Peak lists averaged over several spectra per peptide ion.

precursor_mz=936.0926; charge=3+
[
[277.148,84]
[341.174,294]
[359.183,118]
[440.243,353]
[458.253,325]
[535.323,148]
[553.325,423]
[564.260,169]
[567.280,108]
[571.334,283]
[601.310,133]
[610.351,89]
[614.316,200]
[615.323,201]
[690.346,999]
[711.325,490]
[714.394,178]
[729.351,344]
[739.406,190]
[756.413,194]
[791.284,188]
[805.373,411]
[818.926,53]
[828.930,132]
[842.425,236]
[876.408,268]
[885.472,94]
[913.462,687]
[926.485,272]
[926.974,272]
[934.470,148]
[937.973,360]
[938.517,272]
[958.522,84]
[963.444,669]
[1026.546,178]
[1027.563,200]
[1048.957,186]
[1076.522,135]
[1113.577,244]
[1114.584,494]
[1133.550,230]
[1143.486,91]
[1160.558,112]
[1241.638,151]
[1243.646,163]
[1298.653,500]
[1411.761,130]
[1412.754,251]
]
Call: YLTGEFPGDYGWDTAGLSADPEAFAR [probable, 90%]
Fragment annotation: 277.15 (b2), 564.26 (b5), 567.28 (y11^2), 690.35 (y6), 711.33 (b6), 805.37 (y7), 876.41 (y8), 963.44 (y9), 1076.52 (y10), 1133.55 (y11), 1143.49 (b10)

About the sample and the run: Sample origin: Zea mays. MS/MS fragmentation: CID.